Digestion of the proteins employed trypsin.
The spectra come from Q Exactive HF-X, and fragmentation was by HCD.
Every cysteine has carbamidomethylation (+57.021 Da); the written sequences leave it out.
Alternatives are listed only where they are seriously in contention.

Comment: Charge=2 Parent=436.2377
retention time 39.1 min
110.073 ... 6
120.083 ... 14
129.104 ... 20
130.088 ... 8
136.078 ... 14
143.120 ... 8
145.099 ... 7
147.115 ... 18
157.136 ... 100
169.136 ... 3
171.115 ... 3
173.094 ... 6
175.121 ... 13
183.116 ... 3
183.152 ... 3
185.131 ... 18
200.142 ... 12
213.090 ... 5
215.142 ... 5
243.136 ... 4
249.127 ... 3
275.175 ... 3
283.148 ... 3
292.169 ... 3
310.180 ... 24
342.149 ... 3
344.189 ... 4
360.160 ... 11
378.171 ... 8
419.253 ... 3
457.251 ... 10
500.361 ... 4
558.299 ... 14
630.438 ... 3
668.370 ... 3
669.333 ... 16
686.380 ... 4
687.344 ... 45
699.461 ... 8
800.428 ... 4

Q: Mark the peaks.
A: {"120.083": "immonium F", "129.104": "y1-H2O", "130.088": "y1-NH3", "136.078": "immonium Y", "147.115": "y1", "157.136": "a2", "185.131": "b2", "215.142": "internal IE-CO", "243.136": "internal IE", "249.127": "internal TF", "292.169": "y2-H2O", "310.180": "y2", "344.189": "internal IET", "360.160": "internal ETF-H2O", "378.171": "internal ETF", "457.251": "y3", "558.299": "y4", "669.333": "y5-H2O", "687.344": "y5", "800.428": "y6"}

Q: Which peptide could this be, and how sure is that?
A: AIETFYK (99%)

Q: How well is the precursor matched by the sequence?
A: With a calculated m/z of 436.2316, the error comes to +13.9 ppm.

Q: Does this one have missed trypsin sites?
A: No site was missed.